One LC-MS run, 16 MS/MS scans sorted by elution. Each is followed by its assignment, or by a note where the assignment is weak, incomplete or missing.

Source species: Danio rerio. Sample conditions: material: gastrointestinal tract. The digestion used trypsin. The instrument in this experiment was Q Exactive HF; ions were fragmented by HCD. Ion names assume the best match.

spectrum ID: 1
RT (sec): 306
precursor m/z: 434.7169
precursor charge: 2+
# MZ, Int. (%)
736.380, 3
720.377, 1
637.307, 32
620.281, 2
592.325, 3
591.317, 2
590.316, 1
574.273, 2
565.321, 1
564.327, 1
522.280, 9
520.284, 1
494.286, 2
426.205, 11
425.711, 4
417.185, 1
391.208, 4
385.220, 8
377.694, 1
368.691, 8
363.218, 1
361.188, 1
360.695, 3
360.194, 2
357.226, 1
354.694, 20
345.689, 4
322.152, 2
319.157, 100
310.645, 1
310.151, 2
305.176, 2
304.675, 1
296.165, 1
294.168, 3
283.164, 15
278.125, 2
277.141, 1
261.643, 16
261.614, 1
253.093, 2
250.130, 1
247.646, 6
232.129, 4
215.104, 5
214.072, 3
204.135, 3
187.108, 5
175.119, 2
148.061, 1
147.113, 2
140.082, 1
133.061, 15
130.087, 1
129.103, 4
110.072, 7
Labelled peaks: 133.061 is y1 +N, 232.129 is y2 +V, 385.220 is b3 +RVE, 522.280 is b4 +H, 261.643 is b4++, 637.307 is b5 +D, 319.157 is b5++, 736.380 is b6 +V, 368.691 is b6++, 215.104 is y2-NH3, 620.281 is b5-NH3, 310.151 is b5-H2O++, 310.645 is b5-NH3++, 357.226 is a3, 494.286 is a4, 425.711 is parent-H2O++, 426.205 is parent-NH3++, 253.093 is int HD, 110.072 is immonium H
ID: RVEHDVN
Reliability: probable
Modified residues: none | Share of listed intensity explained: 68% | Cleavages seen: 4 of 6 | Source protein: FUN14 domain-containing protein 2 (fundc2, A0A0R4ITL8) | Cleavage: one end was not made by the enzyme

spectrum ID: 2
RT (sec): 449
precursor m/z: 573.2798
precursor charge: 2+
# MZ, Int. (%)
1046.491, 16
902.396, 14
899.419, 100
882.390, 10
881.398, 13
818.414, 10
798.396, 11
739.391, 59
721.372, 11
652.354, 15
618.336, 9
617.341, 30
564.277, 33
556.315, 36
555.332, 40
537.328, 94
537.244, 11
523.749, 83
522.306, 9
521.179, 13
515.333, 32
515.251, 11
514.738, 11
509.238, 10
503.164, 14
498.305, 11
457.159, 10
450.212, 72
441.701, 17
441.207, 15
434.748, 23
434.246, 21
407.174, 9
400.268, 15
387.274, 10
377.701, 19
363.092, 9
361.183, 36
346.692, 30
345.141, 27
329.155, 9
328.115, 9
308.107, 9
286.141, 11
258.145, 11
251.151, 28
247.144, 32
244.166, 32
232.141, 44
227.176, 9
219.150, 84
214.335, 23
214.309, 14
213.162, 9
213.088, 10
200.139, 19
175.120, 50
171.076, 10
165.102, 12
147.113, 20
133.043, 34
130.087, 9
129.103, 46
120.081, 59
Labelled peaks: 147.113 is y1 +K, 244.166 is y2 +P, 400.268 is y3 +R, 537.328 is y4 +H, 652.354 is y5 +D, 739.391 is y6 +S, 899.419 is y7 +C[+57.0215], 450.212 is y7++, 1046.491 is y8 +F, 523.749 is y8++, 247.144 is b2 +VF, 407.174 is b3 +C[+57.0215], 902.396 is b7, 129.103 is y1-H2O, 130.087 is y1-NH3, 721.372 is y6-H2O, 881.398 is y7-H2O, 882.390 is y7-NH3, 441.207 is y7-H2O++, 441.701 is y7-NH3++, 514.738 is y8-H2O++, 219.150 is a2, 564.277 is parent-H2O++, 308.107 is int FC[+57.0215], 120.081 is immonium F, 133.043 is immonium C(cam)
ID: VFC[+57.0215]SDHRPK
Reliability: secure
Modified residues: carbamidomethylation on C3 | Share of listed intensity explained: 57% | Cleavages seen: 8 of 8 | Source protein: High mobility group protein B2 (hmgb2a, A0A8M1N808) | Cleavage: one end was not made by the enzyme

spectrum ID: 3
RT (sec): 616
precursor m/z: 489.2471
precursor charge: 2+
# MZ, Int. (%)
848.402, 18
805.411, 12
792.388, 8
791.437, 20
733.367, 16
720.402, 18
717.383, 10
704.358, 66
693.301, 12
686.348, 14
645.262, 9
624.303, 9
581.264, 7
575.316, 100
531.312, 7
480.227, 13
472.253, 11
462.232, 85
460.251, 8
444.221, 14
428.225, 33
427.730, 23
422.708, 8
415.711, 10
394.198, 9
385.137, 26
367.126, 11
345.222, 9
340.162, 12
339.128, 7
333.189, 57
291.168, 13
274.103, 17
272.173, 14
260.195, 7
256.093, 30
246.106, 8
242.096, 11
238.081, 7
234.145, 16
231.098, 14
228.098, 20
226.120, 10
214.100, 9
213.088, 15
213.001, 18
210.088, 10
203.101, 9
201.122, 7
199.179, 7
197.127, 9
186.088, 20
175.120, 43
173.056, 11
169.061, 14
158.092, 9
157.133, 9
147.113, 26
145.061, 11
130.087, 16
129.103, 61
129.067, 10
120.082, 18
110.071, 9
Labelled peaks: 147.113 is y1 +K, 333.189 is y2 +W, 462.232 is y3 +E, 733.367 is y5 +RD, 848.402 is y6 +D, 129.103 is y1-H2O, 130.087 is y1-NH3, 444.221 is y3-H2O, 226.120 is b2-H2O, 480.227 is parent-NH3++
ID: KDRDEWK isolated at M+1
Reliability: probable
Modified residues: none | Share of listed intensity explained: 27% | Cleavages seen: 5 of 6

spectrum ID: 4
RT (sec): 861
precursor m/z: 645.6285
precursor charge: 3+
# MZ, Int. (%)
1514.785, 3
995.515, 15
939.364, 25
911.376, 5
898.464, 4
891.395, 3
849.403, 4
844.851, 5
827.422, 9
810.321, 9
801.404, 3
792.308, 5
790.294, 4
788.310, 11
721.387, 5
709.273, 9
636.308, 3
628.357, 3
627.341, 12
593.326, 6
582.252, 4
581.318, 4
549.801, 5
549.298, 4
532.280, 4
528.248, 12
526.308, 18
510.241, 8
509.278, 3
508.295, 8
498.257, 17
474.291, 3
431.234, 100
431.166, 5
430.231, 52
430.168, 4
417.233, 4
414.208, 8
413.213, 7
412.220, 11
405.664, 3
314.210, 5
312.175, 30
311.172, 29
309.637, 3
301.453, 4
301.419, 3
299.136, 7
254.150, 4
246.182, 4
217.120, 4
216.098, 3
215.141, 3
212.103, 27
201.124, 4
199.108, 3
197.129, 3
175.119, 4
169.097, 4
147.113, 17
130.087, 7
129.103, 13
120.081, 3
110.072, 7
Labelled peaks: 147.113 is y1 +K, 246.182 is y2 +V, 474.291 is y4 +DL, 827.422 is y7 +SHE, 898.464 is y8 +A, 995.515 is y9 +P, 498.257 is y9++, 709.273 is b5, 810.321 is b6 +T, 405.664 is b6++, 939.364 is b7 +E, 788.310 is b13++, 844.851 is b14++ +L, 129.103 is y1-H2O, 130.087 is y1-NH3, 792.308 is b6-H2O, 110.072 is immonium H
ID: RYNC[+57.0215]DTEPASHEDLVK isolated at M+1
Reliability: secure
Modified residues: carbamidomethylation on C4 | Share of listed intensity explained: 27% | Cleavages seen: 9 of 15 | Source protein: Alpha-2-HS-glycoprotein 1 precursor (ahsg1, A0A8M1PKY8)

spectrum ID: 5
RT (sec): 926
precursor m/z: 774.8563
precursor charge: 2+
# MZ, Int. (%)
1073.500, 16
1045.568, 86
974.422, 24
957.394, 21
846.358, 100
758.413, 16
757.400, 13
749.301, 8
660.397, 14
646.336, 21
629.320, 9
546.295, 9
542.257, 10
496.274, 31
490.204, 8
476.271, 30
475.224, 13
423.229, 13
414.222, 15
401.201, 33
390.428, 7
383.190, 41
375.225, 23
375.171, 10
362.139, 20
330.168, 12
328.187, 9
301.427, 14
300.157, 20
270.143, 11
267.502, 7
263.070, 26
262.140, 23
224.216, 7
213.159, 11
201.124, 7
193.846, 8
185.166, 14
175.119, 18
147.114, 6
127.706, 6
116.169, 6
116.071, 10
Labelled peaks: 175.119 is y1 +R, 749.301 is y6, 846.358 is y7 +P, 974.422 is y8 +Q, 1073.500 is y9 +V, 213.159 is b2 +LV, 328.187 is b3 +D, 475.224 is b4 +M[+15.9949], 957.394 is y8-NH3, 185.166 is a2, 362.139 is int VDM[+15.9949], 375.171 is int M[+15.9949]VQ
ID: LVDM[+15.9949]VQPSQDEDR isolated at M+1
Reliability: secure
Modified residues: oxidation on M4 | Share of listed intensity explained: 33% | Cleavages seen: 7 of 12 | Source protein: Serine/threonine-protein phosphatase 6 regulatory subunit 3 isoform X1 (ppp6r3, A0AC58IUF1)

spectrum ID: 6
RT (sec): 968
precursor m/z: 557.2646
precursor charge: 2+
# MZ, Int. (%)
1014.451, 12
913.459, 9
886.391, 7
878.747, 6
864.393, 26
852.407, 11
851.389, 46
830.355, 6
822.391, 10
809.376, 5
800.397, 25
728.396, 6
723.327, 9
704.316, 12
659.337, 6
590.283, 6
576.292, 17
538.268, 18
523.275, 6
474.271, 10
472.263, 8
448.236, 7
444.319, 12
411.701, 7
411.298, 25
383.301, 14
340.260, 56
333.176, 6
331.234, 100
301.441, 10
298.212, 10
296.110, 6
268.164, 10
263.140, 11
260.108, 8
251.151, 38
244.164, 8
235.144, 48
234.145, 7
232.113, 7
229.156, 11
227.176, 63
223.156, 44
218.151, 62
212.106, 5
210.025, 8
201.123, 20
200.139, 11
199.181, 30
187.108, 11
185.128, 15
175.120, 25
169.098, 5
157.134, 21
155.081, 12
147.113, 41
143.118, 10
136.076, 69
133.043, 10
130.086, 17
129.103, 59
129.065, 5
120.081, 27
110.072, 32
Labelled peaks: 147.113 is y1 +K, 333.176 is y3 +GE, 590.283 is y5 +QE, 704.316 is y6 +N, 851.389 is y7 +F, 1014.451 is y8 +Y, 263.140 is b2 +VY, 129.103 is y1-H2O, 130.086 is y1-NH3, 235.144 is a2, 120.081 is immonium F, 136.076 is immonium Y
ID: VYFNQEGEK
Reliability: probable
Modified residues: none | Share of listed intensity explained: 28% | Cleavages seen: 6 of 8 | Source protein: Superoxide dismutase [Cu-Zn] (sod1, O73872) | Cleavage: one end was not made by the enzyme

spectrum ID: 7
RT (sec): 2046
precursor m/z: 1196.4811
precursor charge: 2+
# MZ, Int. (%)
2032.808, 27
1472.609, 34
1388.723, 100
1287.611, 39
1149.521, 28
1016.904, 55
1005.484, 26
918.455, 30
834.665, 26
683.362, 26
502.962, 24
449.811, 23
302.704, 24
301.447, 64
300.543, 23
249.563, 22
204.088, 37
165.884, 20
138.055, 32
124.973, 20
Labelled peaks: 918.455 is y8, 1005.484 is y9 +S, 1149.521 is y11 +GS, 1472.609 is y13 +YC[+57.0215], 2032.808 is y18, 1016.904 is y18++
ID: ASSNPC[+57.0215]SDTYC[+57.0215]GSSPESEIESK
Reliability: uncertain

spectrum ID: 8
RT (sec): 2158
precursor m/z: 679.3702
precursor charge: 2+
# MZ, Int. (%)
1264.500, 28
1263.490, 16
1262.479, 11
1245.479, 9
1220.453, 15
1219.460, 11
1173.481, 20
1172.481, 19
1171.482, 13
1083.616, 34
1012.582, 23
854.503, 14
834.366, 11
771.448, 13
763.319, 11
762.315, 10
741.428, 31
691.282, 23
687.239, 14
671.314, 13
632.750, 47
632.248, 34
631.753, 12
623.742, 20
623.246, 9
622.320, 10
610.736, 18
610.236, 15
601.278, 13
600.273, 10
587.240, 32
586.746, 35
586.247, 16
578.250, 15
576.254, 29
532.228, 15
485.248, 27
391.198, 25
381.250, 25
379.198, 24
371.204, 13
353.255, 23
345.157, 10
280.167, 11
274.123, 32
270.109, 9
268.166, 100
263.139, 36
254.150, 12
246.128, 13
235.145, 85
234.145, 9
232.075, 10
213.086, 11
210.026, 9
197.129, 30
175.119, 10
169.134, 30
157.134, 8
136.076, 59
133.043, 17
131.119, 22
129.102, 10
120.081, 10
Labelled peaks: 234.145 is y2 +SK, 371.204 is y3 +H, 741.428 is y7, 854.503 is y8 +I, 1012.582 is y10 +GT, 1083.616 is y11 +A, 622.320 is y12++ +C[+57.0215], 274.123 is b2 +LC[+57.0215], 345.157 is b3 +A, 129.102 is y1-H2O, 246.128 is a2, 133.043 is immonium C(cam)
ID: LC[+57.0215]AGTIGTIVHSK isolated at M+1
Reliability: probable
Modified residues: carbamidomethylation on C2 | Share of listed intensity explained: 16% | Cleavages seen: 7 of 12 | Source protein: Mitochondrial carrier homolog 2 (mtch2, Q9PUL9)

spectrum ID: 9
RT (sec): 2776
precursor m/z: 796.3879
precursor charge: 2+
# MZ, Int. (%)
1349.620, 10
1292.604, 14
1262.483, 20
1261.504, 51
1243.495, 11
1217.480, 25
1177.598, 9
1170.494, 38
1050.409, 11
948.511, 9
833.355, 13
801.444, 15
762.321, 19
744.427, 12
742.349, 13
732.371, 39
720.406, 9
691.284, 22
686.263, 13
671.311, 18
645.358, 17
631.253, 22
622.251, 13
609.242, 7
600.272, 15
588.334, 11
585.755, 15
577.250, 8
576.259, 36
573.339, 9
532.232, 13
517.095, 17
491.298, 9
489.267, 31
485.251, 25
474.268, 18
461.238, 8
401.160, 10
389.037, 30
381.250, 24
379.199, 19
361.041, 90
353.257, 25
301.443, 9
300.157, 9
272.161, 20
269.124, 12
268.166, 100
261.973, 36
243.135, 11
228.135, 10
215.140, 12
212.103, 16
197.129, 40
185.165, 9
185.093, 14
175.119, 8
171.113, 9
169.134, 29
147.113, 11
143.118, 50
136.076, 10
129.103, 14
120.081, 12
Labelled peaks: 147.113 is y1 +K, 461.238 is y3 +QE[+57.0215], 645.358 is y5 +AI, 744.427 is y6 +V, 801.444 is y7 +G, 948.511 is y8 +F, 1177.598 is y10 +ND, 1349.620 is y12 +DG, 243.135 is b2 +IE, 129.103 is y1-H2O, 215.140 is a2, 120.081 is immonium F
ID: IEDGNDFGVAIQE[+57.0215]K
Reliability: uncertain

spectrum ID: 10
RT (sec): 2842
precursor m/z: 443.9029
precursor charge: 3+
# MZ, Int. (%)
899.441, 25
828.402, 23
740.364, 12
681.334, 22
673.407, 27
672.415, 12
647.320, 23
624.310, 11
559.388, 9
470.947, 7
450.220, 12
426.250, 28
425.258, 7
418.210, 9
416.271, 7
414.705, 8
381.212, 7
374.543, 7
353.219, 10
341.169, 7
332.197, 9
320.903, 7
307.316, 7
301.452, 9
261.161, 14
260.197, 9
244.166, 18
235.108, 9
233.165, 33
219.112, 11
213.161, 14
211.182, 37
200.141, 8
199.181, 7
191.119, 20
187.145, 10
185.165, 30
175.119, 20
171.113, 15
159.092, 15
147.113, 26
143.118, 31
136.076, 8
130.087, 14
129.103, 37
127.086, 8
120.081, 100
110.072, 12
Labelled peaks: 147.113 is y1 +K, 624.310 is y5, 681.334 is y6 +G, 341.169 is y6++, 828.402 is y7 +F, 414.705 is y7++, 899.441 is y8 +A, 450.220 is y8++, 171.113 is b2 +VA, 129.103 is y1-H2O, 130.087 is y1-NH3, 143.118 is a2, 332.197 is int AFI, 110.072 is immonium H, 120.081 is immonium F
ID: VAFIAFGPH[+57.0215]EGK
Reliability: uncertain
Alternative assignments: VAFIAFGPHE[+57.0215]GK - outside chance
The fragments leave the site open.

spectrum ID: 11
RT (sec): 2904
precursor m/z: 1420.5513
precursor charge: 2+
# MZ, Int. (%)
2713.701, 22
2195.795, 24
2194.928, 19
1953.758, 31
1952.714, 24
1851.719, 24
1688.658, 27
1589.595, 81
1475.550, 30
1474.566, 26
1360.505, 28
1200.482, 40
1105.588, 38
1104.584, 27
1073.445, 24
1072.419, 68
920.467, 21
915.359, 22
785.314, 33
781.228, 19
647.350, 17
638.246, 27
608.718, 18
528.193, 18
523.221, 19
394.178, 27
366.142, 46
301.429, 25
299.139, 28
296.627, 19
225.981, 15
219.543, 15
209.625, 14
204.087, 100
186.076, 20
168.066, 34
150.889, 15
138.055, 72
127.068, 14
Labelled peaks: 394.178 is y3 +SC[+57.0215]K, 523.221 is y4 +E, 638.246 is y5 +D, 785.314 is y6 +F, 1072.419 is y9 +GTE, 1200.482 is y11 +GA, 1360.505 is y12 +C[+57.0215], 1474.566 is y13 +N, 1589.595 is y14 +D, 1688.658 is y15 +V, 1851.719 is y16 +Y, 299.139 is a2
ID: YYSC[+57.0215]AGGQTYVDNC[+57.0215]GAGTEFDESC[+57.0215]K isolated at M+1
Reliability: probable
Modified residues: carbamidomethylation on C4, carbamidomethylation on C14 and carbamidomethylation on C24 | Share of listed intensity explained: 37% | Cleavages seen: 11 of 24 | Source protein: chitinase (chia.2, Q6P006)

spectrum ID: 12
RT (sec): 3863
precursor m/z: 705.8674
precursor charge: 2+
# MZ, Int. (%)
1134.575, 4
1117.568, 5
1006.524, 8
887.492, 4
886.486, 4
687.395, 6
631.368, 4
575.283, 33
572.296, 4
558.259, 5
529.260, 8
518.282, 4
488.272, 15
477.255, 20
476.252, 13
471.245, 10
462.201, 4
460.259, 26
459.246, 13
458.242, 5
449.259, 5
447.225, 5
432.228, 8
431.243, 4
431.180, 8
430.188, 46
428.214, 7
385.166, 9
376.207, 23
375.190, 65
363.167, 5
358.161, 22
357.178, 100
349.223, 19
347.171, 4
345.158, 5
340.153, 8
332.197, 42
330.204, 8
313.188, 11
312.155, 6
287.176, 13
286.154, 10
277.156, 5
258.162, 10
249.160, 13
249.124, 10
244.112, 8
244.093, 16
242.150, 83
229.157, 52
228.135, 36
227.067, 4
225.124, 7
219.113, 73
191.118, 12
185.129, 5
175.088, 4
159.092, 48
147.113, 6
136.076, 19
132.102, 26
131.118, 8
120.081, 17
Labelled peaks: 147.113 is y1 +K, 518.282 is y4 +EEI, 631.368 is y5 +I, 1006.524 is y8 +NNF, 1134.575 is y9 +Q, 277.156 is b2 +YL, 249.160 is a2, 120.081 is immonium F, 136.076 is immonium Y
ID: YLQNNFIEEIK
Reliability: uncertain

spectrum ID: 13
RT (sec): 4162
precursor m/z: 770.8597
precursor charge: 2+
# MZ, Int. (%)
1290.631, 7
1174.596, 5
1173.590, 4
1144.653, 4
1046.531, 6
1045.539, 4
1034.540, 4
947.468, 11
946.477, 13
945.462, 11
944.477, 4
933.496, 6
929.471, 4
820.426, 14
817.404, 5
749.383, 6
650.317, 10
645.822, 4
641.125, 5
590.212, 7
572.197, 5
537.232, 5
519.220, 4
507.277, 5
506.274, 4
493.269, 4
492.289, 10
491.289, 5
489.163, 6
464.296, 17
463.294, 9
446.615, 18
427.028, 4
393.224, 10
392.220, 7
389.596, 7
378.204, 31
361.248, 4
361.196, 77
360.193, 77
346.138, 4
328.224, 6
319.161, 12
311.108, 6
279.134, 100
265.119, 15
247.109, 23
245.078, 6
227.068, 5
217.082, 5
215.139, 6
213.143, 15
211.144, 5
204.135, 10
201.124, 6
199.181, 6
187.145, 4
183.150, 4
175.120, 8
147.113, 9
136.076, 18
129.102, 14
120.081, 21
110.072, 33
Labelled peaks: 147.113 is y1 +K, 204.135 is y2 +G, 319.161 is y3 +D, 537.232 is y4 +W[+31.9898], 650.317 is y5 +I, 749.383 is y6 +V, 820.426 is y7 +A, 933.496 is y8 +I, 245.078 is b2 +ED, 129.102 is y1-H2O, 519.220 is y4-H2O, 227.068 is b2-H2O, 489.163 is b4-H2O, 590.212 is b5-H2O, 217.082 is a2, 120.081 is immonium F
ID: EDFDTIAVIW[+31.9898]DGK
Reliability: probable
Modified residues: dioxidation on W10 | Share of listed intensity explained: 18% | Cleavages seen: 9 of 12 | Source protein: Apolipoprotein M (apom, A0A8M1NXE0)

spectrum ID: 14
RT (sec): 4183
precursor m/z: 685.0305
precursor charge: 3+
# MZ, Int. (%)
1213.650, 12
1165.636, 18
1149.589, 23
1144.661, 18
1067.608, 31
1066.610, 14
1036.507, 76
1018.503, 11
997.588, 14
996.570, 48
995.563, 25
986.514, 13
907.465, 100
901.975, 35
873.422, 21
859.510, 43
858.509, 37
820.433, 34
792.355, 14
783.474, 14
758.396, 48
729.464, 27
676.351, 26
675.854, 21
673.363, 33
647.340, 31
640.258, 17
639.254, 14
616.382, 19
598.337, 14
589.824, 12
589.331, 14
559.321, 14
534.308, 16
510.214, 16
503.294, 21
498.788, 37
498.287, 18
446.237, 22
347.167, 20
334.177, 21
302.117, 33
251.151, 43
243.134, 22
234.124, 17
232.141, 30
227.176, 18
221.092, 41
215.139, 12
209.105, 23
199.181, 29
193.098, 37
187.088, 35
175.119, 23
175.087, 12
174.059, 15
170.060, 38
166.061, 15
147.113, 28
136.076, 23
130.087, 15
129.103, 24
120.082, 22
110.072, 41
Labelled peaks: 147.113 is y1 +K, 1144.661 is y10, 901.975 is y16++, 647.340 is y17+++ +H, 251.151 is b2 +LH, 129.103 is y1-H2O, 130.087 is y1-NH3, 792.355 is b7-H2O, 110.072 is immonium H
ID: LHDDEVTVTEDKLNALIK
Reliability: uncertain

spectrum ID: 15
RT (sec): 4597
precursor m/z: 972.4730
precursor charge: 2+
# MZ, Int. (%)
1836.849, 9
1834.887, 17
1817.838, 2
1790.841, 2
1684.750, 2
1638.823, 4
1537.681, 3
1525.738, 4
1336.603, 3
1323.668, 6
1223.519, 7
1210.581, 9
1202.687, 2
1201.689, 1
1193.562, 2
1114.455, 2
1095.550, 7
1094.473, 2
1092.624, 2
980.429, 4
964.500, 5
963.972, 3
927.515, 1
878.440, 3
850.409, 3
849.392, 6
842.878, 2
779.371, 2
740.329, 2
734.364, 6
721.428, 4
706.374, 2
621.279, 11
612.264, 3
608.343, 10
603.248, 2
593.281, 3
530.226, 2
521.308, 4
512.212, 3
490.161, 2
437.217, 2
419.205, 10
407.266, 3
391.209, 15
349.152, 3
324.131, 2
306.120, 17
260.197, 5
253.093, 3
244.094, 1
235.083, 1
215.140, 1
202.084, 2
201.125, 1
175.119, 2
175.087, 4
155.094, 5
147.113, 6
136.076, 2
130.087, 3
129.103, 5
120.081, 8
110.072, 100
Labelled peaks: 147.113 is y1 +K, 260.197 is y2 +I, 407.266 is y3 +F, 521.308 is y4 +N, 608.343 is y5 +S, 721.428 is y6 +I, 1095.550 is y9 +MNE, 1210.581 is y10 +D, 1323.668 is y11 +I, 1525.738 is y12 +W[+15.9949], 1638.823 is y13 +L, 235.083 is b2 +HD[-18.0106], 306.120 is b3 +A, 419.205 is b4 +L, 621.279 is b5 +W[+15.9949], 734.364 is b6 +I, 849.392 is b7 +D, 980.429 is b8 +M, 1094.473 is b9 +N, 1223.519 is b10 +E, 612.264 is b10++, 1336.603 is b11 +I, 1537.681 is b13 +SN, 1684.750 is b14 +F, 842.878 is b14++, 129.103 is y1-H2O, 130.087 is y1-NH3, 1193.562 is y10-NH3, 391.209 is a4, 593.281 is a5, 706.374 is a6, 201.125 is int IS, 202.084 is int SN, 244.094 is int NE, 349.152 is int SNF, 490.161 is int DMNE, 110.072 is immonium H, 120.081 is immonium F
ID: HD[-18.0106]ALW[+15.9949]IDMNEISNFIK
Reliability: probable
Modified residues: dehydration on D2 and oxidation on W5 | Share of listed intensity explained: 78% | Cleavages seen: 14 of 15 | Source protein: Sucrase-isomaltase, intestinal (si, A0AC58HWA7)

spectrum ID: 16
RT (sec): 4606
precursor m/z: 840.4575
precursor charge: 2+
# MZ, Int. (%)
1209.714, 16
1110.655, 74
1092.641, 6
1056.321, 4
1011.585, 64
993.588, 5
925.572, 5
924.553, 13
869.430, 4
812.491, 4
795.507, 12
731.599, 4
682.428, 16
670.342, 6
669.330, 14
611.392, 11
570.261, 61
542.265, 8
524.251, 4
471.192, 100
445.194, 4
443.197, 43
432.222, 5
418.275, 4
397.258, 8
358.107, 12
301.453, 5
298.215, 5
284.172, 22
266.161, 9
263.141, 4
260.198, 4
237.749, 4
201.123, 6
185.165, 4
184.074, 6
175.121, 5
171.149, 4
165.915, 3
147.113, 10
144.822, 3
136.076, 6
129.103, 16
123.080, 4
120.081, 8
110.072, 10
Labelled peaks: 147.113 is y1 +K, 284.172 is y2 +H, 397.258 is y3 +I, 611.392 is y5 +TL, 682.428 is y6 +A, 795.507 is y7 +L, 924.553 is y8 +E, 1011.585 is y9 +S, 1110.655 is y10 +V, 1209.714 is y11 +V, 358.107 is b3 +C[+39.9949]VD, 471.192 is b4 +L, 570.261 is b5 +V, 669.330 is b6 +V, 129.103 is y1-H2O, 266.161 is y2-H2O, 1092.641 is y10-H2O, 443.197 is a4, 542.265 is a5, 110.072 is immonium H
ID: C[+39.9949]VDLVVSELATLIHK
Reliability: favoured